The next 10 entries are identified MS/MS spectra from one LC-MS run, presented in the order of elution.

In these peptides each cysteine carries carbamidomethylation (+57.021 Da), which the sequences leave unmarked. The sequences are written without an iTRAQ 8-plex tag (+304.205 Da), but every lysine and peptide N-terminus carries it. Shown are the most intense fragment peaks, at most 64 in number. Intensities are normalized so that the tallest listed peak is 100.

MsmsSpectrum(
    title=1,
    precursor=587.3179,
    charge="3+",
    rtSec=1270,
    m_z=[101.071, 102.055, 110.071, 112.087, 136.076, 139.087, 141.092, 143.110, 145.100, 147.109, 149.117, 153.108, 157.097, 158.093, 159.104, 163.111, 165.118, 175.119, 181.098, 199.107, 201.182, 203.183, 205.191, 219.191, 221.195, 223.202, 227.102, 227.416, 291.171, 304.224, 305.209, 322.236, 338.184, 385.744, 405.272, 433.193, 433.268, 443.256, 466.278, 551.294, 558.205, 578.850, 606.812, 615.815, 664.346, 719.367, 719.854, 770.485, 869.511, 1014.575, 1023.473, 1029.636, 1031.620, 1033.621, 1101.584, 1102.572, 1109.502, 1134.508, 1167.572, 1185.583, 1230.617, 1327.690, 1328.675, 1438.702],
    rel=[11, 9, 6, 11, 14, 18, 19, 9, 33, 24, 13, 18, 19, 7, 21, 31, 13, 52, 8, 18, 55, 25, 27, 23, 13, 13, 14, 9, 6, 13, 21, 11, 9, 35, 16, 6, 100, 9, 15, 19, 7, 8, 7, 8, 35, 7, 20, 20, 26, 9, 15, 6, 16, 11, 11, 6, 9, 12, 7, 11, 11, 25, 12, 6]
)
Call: QPESEDKYR
Certainty: firm
Peak identities: 101.07: Imm-Q, 102.06: Imm-E, 112.09: Imm-R-NH3, 136.08: Imm-Y, 158.09: y1-NH3+, 175.12: y1+, 305.21: intact tag, 338.18: y2+, 385.74: y3++, 405.27: a1+, 433.27: b1+, 443.26: y4++, 551.29: y6++, 558.21: PESED internal, 606.81: y7-H2O++, 615.82: y7++, 664.35: y8++, 770.49: y3+, 1101.58: y6+, 1230.62: y7+, 1327.69: y8+

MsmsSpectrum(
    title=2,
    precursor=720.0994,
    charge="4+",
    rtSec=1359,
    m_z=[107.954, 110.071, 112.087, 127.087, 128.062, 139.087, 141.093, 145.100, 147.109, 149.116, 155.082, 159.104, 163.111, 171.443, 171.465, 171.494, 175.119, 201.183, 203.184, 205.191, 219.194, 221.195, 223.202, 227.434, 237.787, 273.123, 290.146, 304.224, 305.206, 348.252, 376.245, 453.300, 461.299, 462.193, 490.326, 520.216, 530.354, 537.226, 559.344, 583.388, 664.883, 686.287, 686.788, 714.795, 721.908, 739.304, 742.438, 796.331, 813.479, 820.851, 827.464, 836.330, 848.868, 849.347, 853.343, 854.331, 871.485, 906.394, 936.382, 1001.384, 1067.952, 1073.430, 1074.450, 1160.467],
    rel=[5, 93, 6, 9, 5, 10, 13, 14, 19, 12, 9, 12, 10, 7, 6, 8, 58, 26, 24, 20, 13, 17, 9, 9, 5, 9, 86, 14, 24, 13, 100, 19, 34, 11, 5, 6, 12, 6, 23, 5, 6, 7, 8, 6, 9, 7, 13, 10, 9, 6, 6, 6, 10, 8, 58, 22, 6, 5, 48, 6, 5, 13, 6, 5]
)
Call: APKPDGPGGGPGGSHM[+15.9949]GGNYGDDR
Certainty: firm
Peak identities: 110.07: Imm-H, 112.09: Imm-R-NH3, 127.09: GP-CO internal, 155.08: GP internal, 175.12: y1+, 273.12: y2-NH3+, 290.15: y2+, 348.25: a1+, 376.25: b1+, 453.30: b3++, 462.19: y4+, 559.34: b5++, 664.88: b8++, 721.91: b10++, 739.30: y6+, 742.44: PKPD internal, 796.33: y7+, 827.46: b13++, 836.33: y8-NH3+, 853.34: y8+, 936.38: y9-CH4SO+, 1160.47: y11-CH4SO+

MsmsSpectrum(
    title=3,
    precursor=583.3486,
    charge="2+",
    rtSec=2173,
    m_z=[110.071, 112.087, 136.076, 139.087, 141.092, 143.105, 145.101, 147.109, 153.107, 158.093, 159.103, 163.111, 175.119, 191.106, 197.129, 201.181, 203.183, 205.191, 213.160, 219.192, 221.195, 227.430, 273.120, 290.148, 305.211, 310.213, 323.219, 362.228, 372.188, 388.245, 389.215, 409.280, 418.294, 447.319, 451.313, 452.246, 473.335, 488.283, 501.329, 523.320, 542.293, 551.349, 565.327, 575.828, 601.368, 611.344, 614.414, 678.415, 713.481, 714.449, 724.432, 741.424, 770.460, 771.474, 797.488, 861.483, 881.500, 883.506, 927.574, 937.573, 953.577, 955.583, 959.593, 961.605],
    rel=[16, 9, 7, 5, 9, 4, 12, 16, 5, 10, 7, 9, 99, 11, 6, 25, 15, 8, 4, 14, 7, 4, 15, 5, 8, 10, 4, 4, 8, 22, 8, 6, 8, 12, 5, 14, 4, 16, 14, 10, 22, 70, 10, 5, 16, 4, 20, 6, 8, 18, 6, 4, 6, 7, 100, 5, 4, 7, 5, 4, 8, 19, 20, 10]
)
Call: M[+15.9949]ILVVDR
Certainty: firm
Peak identities: 112.09: Imm-R-NH3, 158.09: y1-NH3+, 175.12: y1+, 273.12: y2-NH3+, 290.15: y2+, 305.21: intact tag, 372.19: y3-NH3+, 389.22: y3+, 452.25: b1+, 488.28: y4+, 551.35: prec-CH4SO++, 565.33: b2+, 601.37: y5+, 614.41: b3-CH4SO+, 678.42: b3+, 714.45: y6+

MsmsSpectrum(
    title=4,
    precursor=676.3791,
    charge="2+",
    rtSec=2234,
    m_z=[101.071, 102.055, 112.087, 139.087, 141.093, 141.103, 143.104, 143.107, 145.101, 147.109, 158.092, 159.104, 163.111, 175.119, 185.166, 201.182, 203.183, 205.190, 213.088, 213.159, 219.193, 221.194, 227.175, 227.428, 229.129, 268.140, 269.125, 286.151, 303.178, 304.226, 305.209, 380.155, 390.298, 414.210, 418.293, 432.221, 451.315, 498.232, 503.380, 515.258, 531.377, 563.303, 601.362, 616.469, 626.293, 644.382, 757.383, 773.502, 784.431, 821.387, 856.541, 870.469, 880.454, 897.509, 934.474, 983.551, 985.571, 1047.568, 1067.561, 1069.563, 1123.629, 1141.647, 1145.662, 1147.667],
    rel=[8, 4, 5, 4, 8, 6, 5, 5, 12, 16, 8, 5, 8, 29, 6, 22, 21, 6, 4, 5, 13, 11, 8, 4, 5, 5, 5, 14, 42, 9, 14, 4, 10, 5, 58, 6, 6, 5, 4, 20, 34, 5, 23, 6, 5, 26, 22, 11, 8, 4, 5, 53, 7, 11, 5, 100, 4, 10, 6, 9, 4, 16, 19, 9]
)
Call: LLIEM[+15.9949]EQR
Certainty: firm
Peak identities: 101.07: Imm-Q, 102.06: Imm-E, 112.09: Imm-R-NH3, 158.09: y1-NH3+, 175.12: y1+, 286.15: y2-NH3+, 303.18: y2+, 390.30: a1+, 414.21: y3-H2O+, 418.29: b1+, 432.22: y3+, 503.38: a2+, 515.26: y4-CH4SO+, 531.38: b2+, 616.47: a3+, 644.38: prec-CH4SO++, 757.38: y6-CH4SO+, 773.50: b4+, 821.39: y6+, 856.54: b5-CH4SO+, 870.47: y7-CH4SO+, 934.47: y7+

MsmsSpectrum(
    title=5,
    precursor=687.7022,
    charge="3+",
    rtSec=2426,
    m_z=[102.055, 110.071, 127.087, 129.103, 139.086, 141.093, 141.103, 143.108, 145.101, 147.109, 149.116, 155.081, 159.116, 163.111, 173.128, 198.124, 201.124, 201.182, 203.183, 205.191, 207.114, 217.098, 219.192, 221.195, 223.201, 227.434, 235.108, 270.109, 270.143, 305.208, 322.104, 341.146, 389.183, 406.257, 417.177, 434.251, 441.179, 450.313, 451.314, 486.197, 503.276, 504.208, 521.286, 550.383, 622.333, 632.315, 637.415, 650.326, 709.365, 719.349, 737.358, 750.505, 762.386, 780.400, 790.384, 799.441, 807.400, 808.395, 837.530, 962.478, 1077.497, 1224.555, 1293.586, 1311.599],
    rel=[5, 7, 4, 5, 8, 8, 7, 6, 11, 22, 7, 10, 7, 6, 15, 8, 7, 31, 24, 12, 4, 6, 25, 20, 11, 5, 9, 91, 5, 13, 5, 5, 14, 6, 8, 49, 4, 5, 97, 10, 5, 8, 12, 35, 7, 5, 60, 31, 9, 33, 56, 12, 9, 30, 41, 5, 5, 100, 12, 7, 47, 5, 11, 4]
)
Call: ESESAPGDFSLSVK
Certainty: firm
Peak identities: 102.06: Imm-E, 127.09: PG-CO internal, 155.08: PG internal, 173.13: SL-CO internal, 201.12: SL internal, 217.10: FS-H2O internal, 235.11: FS internal, 270.11: PGD internal, 341.15: APGD internal, 406.26: a1+, 417.18: PGDF internal, 434.25: b1+, 451.31: y1+, 503.28: b2-H2O+, 504.21: PGDFS internal, 521.29: b2+, 550.38: y2+, 622.33: a3+, 632.32: b3-H2O+, 637.42: y3+, 650.33: b3+, 709.37: a4+, 719.35: b4-H2O+, 737.36: b4+, 750.51: y4+, 762.39: y12-NH3++, 780.40: a5+, 790.38: b5-H2O+, 808.40: b5+, 837.53: y5+, 962.48: b7+, 1077.50: b8+, 1224.56: b9+, 1293.59: b10-H2O+, 1311.60: b10+

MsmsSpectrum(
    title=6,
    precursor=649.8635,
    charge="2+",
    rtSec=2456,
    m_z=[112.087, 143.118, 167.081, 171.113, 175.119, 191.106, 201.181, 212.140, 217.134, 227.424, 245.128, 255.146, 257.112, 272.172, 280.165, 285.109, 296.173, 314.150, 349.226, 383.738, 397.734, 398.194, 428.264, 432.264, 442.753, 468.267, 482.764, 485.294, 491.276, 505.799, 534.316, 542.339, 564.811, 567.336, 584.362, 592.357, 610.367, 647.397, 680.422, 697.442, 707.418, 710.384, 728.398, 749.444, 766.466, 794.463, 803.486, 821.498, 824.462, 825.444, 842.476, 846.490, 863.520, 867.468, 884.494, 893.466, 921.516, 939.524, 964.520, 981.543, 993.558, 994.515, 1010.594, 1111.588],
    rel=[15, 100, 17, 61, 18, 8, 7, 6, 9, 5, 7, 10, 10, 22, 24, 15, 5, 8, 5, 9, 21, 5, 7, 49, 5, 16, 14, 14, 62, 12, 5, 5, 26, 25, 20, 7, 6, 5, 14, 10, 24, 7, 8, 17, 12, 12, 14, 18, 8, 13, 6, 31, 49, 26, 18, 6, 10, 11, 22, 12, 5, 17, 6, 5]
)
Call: TGAILFCGR
Certainty: good
Peak identities: 112.09: Imm-R-NH3, 175.12: y1+, 534.32: b3+, 647.40: b4+, 893.47: y8+

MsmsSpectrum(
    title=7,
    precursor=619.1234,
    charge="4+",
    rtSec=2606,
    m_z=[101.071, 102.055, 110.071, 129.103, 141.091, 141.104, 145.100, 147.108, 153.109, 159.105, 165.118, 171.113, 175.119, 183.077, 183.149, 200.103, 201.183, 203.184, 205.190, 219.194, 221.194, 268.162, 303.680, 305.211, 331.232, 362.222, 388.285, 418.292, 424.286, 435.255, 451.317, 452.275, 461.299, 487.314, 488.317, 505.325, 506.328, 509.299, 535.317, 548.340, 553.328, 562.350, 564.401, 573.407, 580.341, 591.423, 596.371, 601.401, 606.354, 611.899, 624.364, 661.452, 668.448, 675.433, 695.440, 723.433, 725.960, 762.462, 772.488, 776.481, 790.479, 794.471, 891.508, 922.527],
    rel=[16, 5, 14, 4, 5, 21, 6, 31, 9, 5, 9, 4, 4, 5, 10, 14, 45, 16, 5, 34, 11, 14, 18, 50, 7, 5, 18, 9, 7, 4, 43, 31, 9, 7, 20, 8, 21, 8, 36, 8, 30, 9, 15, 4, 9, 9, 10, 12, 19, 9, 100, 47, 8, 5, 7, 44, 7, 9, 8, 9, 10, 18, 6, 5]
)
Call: FTAVAQTDLKEPLK
Certainty: firm
Peak identities: 101.07: Imm-Q, 102.06: Imm-E, 171.11: AV internal, 200.10: AQ internal, 305.21: intact tag, 331.23: y3++, 424.29: a1+, 451.32: y1+, 535.32: b2-H2O+, 553.33: b2+, 562.35: KE internal, 564.40: y2+, 596.37: a3+, 606.35: b3-H2O+, 611.90: y5++, 624.36: b3+, 661.45: y3+, 668.45: y6++, 675.43: LKE internal, 695.44: a4+, 723.43: b4+, 725.96: y7++, 762.46: TDLK internal, 772.49: y4-H2O+, 776.48: y8++, 794.47: b5+, 922.53: b6+

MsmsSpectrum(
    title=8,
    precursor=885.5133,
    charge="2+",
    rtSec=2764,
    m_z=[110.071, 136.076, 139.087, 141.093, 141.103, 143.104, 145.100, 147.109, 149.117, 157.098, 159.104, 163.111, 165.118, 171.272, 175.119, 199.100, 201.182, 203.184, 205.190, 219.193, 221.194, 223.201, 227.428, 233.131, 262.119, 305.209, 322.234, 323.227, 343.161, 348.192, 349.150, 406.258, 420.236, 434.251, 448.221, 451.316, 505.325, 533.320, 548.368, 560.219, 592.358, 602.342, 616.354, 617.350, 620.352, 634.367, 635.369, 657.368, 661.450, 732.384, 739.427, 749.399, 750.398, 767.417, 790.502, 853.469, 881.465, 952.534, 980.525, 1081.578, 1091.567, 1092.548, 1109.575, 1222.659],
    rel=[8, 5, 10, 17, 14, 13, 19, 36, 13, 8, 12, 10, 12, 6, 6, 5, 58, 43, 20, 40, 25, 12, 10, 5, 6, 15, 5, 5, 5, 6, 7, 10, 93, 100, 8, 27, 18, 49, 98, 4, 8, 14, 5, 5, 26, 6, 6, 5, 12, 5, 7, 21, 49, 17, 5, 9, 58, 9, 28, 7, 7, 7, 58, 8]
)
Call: EVSFNVEIPK
Certainty: firm
Peak identities: 262.12: FN internal, 305.21: intact tag, 343.16: NVE internal, 349.15: SFN internal, 406.26: a1+, 434.25: b1+, 451.32: y1+, 505.33: a2+, 533.32: b2+, 548.37: y2+, 592.36: a3+, 602.34: b3-H2O+, 620.35: b3+, 661.45: y3+, 739.43: a4+, 749.40: b4-H2O+, 767.42: b4+, 790.50: y4+, 853.47: a5+, 881.47: b5+, 952.53: a6+, 980.53: b6+, 1081.58: a7+, 1091.57: b7-H2O+, 1092.55: b7-NH3+, 1109.58: b7+, 1222.66: b8+

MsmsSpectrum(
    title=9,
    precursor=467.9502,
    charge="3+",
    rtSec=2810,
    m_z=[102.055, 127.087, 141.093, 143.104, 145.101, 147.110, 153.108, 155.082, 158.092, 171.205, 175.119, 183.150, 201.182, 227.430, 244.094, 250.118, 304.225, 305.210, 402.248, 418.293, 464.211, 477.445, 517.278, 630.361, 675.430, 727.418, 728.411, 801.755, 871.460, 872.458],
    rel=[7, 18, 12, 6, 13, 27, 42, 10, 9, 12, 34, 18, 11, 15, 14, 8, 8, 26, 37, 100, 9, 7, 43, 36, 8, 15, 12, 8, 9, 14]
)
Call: LLSGPLDQVR
Certainty: firm
Peak identities: 127.09: GP-CO internal, 155.08: GP internal, 158.09: y1-NH3+, 175.12: y1+, 244.09: DQ internal, 305.21: intact tag, 402.25: y3+, 418.29: b1+, 517.28: y4+, 630.36: y5+, 675.43: b4+, 727.42: y6+, 871.46: y8+

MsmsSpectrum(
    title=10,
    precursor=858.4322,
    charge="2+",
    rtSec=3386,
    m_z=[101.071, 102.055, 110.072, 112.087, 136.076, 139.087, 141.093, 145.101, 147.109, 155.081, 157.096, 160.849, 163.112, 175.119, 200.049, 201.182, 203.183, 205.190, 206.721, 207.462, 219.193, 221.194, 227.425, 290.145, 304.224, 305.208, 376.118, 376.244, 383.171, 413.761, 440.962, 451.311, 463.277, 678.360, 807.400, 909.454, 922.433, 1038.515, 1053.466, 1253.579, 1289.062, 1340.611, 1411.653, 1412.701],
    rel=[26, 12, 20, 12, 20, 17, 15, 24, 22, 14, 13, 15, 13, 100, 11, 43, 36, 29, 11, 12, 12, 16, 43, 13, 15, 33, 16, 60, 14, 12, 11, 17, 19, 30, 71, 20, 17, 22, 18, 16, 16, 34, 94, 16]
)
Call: ASSIMDELFQDR
Certainty: firm
Peak identities: 101.07: Imm-Q, 102.06: Imm-E, 112.09: Imm-R-NH3, 175.12: y1+, 290.15: y2+, 376.12: MDE internal, 376.24: b1+, 463.28: b2+, 678.36: y5+, 807.40: y6+, 909.45: b6+, 922.43: y7+, 1038.52: b7+, 1053.47: y8+, 1253.58: y10+, 1340.61: y11+

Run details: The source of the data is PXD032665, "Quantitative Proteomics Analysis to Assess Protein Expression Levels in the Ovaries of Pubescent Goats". The sample originates from Capra hircus. Experimental condition: strain: Anhui white goat; material: ovary; itraq mix: prepubertal and pubertal ovaries. The peptides come from proteins digested with trypsin. MS used: Q Exactive HF.